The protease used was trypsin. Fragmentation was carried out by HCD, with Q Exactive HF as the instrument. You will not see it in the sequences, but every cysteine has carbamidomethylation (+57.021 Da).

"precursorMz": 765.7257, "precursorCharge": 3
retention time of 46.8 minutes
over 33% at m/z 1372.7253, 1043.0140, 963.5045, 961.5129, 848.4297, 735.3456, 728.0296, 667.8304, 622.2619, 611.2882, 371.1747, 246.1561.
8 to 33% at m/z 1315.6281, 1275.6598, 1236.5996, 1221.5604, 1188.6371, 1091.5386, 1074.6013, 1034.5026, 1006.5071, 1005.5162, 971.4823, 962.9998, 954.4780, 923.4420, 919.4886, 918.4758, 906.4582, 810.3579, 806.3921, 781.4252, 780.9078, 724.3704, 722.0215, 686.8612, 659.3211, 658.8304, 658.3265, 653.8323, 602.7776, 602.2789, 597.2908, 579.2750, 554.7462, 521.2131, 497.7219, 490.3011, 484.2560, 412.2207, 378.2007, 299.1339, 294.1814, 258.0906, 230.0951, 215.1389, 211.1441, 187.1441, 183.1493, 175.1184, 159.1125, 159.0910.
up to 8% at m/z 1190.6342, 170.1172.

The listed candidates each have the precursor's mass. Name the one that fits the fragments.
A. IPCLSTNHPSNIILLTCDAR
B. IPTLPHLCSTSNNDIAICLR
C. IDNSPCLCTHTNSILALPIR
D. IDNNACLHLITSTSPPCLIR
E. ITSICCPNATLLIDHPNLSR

A fits best.

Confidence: high
Peak labels: y1 (175.1184), a2 (183.1493), int. LT-28 (187.1441), b2 (211.1441), int. LT (215.1389), int. PC-28 (230.0951), y2 (246.1561), int. PC (258.0906), int. PSN (299.1339), b3 (371.1747), int. PSNI (412.2207), b4 (484.2560), y4 (521.2131), b11-18^2 (602.2789), b11-17^2 (602.7776), b11^2 (611.2882), y5 (622.2619), b12-18^2 (658.8304), b12-17^2 (659.3211), b12^2 (667.8304), y12^2 (686.8612), b13^2 (724.3704), y19^3 (728.0296), y6 (735.3456), b14^2 (780.9078), y7 (848.4297), y16^2 (906.4582), b8 (923.4420), y17-17^2 (954.4780), y8 (961.5129), y17^2 (962.9998), y17^2 iso1 (963.5045), y18-17^2 (1034.5026), y18^2 (1043.0140), y9 (1074.6013), y19^2 (1091.5386), y10 (1188.6371), b11 (1221.5604), y12 (1372.7253)